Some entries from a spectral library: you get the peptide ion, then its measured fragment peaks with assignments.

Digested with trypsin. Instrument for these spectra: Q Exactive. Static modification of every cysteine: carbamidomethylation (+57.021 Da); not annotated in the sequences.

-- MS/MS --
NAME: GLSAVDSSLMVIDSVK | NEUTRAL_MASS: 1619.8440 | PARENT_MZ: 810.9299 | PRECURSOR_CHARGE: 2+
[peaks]
120.081  8.8
129.102  12.5 = y1-H2O+
131.082  5.1 = internal SA-CO
136.076  23.2
143.118  29.1 = a2+
147.113  11.6 = y1+
159.077  10.1 = internal SA
171.113  21.9 = b2+
175.119  5.7
183.113  4.5 = internal LS-H2O
183.150  5.0
197.129  6.2
199.544  6.9
201.123  12.2 = internal LS
213.087  4.2
213.124  4.6
215.103  5.6 = internal VD
215.140  4.2
229.119  4.9 = internal ID
235.076  6.7
240.135  43.4 = b3-H2O+
249.160  8.5
258.145  25.0 = b3+
259.166  6.4
266.150  5.5
283.176  7.8
293.161  3.6
297.156  8.7
311.172  37.6 = b4-H2O+
315.168  5.8
328.188  4.9 = internal VID
329.182  12.8 = b4+
333.214  16.2 = y3+
364.120  6.4
373.172  3.7 = internal SAVD
385.174  5.2
390.715  7.1
400.256  5.2 = a5+
403.185  6.0 = internal DSSL
428.252  4.1 = b5+
448.241  24.3 = y4+
534.223  9.0
561.326  37.2 = y5+
615.284  4.4
633.293  13.5
660.392  24.3 = y6+
791.435  40.1 = y7+
861.461  5.9
893.468  3.7
904.519  17.4 = y8+
938.497  3.7
991.550  23.1 = y9+
999.471  8.1
1078.582  33.4 = y10+
1079.573  11.0
1098.543  3.8
1175.601  10.2 = y11-H2O+
1193.610  100.0 = y11+
1199.585  9.1
1292.682  35.0 = y12+
1363.709  10.5 = y13+
1381.675  6.3
1385.677  7.7
1562.842  14.1
Assignment confidence: 0.99